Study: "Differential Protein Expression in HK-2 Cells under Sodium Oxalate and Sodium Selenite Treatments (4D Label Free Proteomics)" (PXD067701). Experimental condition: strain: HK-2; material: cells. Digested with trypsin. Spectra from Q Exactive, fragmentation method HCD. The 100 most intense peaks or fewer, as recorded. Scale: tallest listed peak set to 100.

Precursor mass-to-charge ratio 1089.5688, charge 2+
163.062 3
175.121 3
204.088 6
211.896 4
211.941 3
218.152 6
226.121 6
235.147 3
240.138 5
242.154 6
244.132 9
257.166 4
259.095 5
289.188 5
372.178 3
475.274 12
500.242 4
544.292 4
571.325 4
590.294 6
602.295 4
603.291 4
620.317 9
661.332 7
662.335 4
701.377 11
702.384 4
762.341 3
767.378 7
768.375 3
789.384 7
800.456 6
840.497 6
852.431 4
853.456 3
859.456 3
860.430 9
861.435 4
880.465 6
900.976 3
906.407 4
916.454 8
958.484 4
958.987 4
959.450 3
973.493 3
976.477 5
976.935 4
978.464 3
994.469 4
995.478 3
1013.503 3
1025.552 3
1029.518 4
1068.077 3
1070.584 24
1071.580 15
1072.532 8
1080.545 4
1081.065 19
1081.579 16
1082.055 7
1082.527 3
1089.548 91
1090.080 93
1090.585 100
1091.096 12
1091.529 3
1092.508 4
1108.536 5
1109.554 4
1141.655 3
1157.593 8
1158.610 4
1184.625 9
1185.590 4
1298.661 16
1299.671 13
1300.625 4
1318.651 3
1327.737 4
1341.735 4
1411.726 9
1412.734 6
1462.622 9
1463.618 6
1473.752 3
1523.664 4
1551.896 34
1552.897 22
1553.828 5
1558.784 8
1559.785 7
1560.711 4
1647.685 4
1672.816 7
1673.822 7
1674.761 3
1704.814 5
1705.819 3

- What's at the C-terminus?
  Residue: lysine (K).

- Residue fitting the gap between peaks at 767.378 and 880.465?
  The step is 113.087; leucine or isoleucine (L/I) has residue mass 113.084 and matches it.

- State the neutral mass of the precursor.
  The value is 2177.123 Da, the product of (m/z − 1.00728) and 2.

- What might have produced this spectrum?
  YVDKNFINNPLAQADWAAK
Assignment confidence: 0.99

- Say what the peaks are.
  218.152 is y2, 235.147 is a2, 289.188 is y3, 475.274 is y4, 590.294 is y5, 602.295 is b5-H2O, 603.291 is b10 2+, 620.317 is b5, 661.332 is y6, 662.335 is y6 13C, 767.378 is b6, 768.375 is b6 13C, 789.384 is y7, 852.431 is b15 2+, 860.430 is y8, 861.435 is y8 13C, 880.465 is b7, 900.976 is y16 2+, 958.484 is y17 2+, 958.987 is y17 2+ 13C, 973.493 is y9, 976.477 is b8-H2O, 1070.584 is y10, 1071.580 is y10 13C, 1080.545 is parent-H2O 2+, 1089.548 is parent 2+, 1091.529 is b9-NH3, 1108.536 is b9, 1184.625 is y11, 1298.661 is y12, 1299.671 is y12 13C, 1411.726 is y13, 1412.734 is y13 13C, 1558.784 is y14, 1559.785 is y14 13C, 1672.816 is y15, 1673.822 is y15 13C

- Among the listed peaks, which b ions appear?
  b5, b6, b7, b9, b10 and b15.

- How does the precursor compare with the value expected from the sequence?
  A theoretical m/z of 1089.5526 puts the error at +14.9 ppm.

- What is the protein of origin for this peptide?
  Myosin-9 (MYH9, P35579), residues 11 to 29.

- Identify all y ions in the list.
  y2, y3, y4, y5, y6, y7, y8, y9, y10, y11, y12, y13, y14, y15, y16 and y17.